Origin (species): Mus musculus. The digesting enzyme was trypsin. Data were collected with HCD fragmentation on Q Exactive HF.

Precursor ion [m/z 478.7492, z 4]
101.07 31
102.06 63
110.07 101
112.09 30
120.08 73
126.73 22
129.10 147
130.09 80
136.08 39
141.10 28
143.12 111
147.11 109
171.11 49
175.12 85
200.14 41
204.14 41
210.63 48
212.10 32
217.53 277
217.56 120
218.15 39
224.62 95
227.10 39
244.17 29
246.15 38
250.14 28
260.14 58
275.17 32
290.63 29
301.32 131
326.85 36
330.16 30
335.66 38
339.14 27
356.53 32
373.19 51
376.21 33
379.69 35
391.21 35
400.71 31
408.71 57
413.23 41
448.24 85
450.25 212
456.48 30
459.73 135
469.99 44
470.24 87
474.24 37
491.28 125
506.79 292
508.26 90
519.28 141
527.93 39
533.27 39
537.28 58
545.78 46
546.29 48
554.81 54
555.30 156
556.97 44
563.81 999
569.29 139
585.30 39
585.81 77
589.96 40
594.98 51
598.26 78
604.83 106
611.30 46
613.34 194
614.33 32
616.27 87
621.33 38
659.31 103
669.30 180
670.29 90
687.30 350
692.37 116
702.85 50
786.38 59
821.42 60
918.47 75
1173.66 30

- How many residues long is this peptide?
  It contains 17 residues.

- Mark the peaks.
  y1 175.12, y3 413.23, y7^2 400.71, y8^2 450.25, y9^2 506.79, y10^2 563.81, y10^3 376.21, y11^2 613.34, y13^2 692.37, y15^3 556.97, y16^3 594.98, b5 616.27, b6 687.30, b7 786.38, b15^3 546.29, y10-H2O^2 554.81, y10-NH3^2 555.30, y11-NH3^2 604.83, b5-H2O 598.26, b6-H2O 669.30, b6-NH3 670.29, a1 102.06, a6 659.31, p-H2O^4 474.24, internal AV-CO 143.12, internal AV 171.11, Imm-H 110.07, Imm-R-NH3 112.09

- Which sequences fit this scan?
  ENRESAVNLVRSGSHTR (confidence 99%)

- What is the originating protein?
  Protein phosphatase 1 regulatory subunit 12B (Ppp1r12b, Q8BG95), residues 511 to 527.

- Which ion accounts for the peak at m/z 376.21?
  Peak at m/z 376.21, assigned y10^3: the last 10 residues (NLVRSGSHTR), charge 3+.